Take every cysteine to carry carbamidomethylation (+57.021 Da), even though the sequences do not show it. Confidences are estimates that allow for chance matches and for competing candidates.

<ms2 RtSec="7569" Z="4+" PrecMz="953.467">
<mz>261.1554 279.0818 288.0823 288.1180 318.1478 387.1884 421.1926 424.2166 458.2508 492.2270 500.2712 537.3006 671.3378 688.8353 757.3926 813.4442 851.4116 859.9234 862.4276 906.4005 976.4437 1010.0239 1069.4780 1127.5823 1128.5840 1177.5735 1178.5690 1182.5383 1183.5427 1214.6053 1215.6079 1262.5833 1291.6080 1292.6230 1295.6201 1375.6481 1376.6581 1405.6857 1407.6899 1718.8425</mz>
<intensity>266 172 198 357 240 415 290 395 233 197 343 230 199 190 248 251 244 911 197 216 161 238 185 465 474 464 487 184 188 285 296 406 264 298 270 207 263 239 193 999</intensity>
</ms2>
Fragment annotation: y2 (261.1554), int M(+15.99)M (279.0818), b3 (288.1180), int VAM(+15.99) (318.1478), b4 (387.1884), y3 (424.2166), b5 (500.2712), y4 (537.3006), y6 (813.4442), y14-NH3^2 (851.4116), y14^2 (859.9234), b11 (1262.5833), b12 (1375.6481), b12+i (1376.6581), y14 (1718.8425)
Candidates, best first:
  TGEVINWNGYQLVVAM(+15.99)MGIPNTNDNHIYLLYNK (confidence 45%)
  TGEVINWNGYQLVVAMM(+15.99)GIPNTNDNHIYLLYNK (confidence 40%)
Source protein: Levansucrase (ftf, P11701); Species: Streptococcus mutans; Measured neutral mass: 3809.839 Da

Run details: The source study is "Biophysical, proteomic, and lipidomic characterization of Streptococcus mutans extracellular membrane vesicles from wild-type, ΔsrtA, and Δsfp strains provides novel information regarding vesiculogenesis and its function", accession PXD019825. Organism of origin: Streptococcus mutans serotype C. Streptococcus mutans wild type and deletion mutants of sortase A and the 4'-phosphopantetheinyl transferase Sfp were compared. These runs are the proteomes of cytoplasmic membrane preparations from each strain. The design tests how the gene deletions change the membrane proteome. Conditions of this sample: material: cytoplasmic membrane; medium: Terleckyj defined medium; genotype: sfp deletion. Protease for the digest: trypsin. The spectra were recorded on Q Exactive HF.